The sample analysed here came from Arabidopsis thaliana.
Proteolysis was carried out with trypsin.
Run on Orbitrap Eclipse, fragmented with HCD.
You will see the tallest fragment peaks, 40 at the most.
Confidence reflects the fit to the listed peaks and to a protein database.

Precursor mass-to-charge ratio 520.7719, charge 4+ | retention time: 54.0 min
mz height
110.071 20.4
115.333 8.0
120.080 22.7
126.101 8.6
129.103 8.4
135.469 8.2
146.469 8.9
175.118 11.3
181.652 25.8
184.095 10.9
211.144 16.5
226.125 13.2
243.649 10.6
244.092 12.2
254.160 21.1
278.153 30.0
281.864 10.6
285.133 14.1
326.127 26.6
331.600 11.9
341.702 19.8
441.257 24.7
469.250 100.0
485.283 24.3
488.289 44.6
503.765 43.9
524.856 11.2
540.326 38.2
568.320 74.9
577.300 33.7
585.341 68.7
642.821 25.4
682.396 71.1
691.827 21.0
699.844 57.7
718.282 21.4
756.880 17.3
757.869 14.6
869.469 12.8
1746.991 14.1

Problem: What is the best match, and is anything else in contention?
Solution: RPSQVIGMHFMNPPPIMK
ID confidence: high

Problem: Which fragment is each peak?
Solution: y2 278.153, y4 488.289, y5 585.341, y6 682.396, y6++ 341.702, y13++ 756.880, b2 254.160, b4 469.250, b5 568.320, b8 869.469, b9++ 503.765, b10++ 577.300, b11++ 642.821, b12++ 699.844, y1-H2O 129.103, y12-NH3++ 691.827, b4-H2O++ 226.125, a4 441.257, a5 540.326, int. PI 211.144, int. HF 285.133, int. GMH 326.127, immonium H 110.071, immonium F 120.080

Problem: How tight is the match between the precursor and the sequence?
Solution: Error in ppm: +0.2 (calculated m/z 520.7718).